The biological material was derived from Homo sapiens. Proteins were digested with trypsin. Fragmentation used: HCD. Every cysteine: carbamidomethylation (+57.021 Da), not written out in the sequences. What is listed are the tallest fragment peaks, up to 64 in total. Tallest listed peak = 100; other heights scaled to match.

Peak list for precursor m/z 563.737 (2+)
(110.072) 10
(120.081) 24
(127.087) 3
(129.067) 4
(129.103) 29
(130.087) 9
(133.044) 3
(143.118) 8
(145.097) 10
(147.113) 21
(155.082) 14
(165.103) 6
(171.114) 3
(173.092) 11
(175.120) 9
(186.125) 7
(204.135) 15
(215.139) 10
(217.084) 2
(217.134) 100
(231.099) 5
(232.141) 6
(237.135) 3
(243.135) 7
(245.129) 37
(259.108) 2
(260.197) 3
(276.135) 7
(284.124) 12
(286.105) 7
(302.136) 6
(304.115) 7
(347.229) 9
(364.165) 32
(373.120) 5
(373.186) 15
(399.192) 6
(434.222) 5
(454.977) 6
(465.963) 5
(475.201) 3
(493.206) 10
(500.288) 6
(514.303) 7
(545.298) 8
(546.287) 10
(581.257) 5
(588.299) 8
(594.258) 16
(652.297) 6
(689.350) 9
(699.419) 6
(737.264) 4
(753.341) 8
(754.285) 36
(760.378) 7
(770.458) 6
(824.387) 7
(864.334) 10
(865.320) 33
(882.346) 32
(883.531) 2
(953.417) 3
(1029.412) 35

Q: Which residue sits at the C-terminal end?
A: Lysine, symbol K.

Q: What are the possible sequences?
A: {"PFQCTECGK": "99%"}

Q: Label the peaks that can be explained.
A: {"120.081": "immonium F", "129.103": "y1-H2O", "130.087": "y1-NH3", "133.044": "immonium C(cam)", "147.113": "y1", "186.125": "y2-H2O", "204.135": "y2", "217.134": "a2", "231.099": "internal TE", "245.129": "b2", "276.135": "internal FQ", "364.165": "y3", "373.186": "b3", "475.201": "y4-H2O", "493.206": "y4", "594.258": "y5", "737.264": "y6-NH3", "754.285": "y6", "864.334": "y7-H2O", "865.320": "y7-NH3", "882.346": "y7", "1029.412": "y8"}
Probably co-isolated: EILAGKPAAQK, 2+, precursor 563.34. Ions: b2 243.135, y5 514.303, y7 699.419, y8 770.458, y9 883.531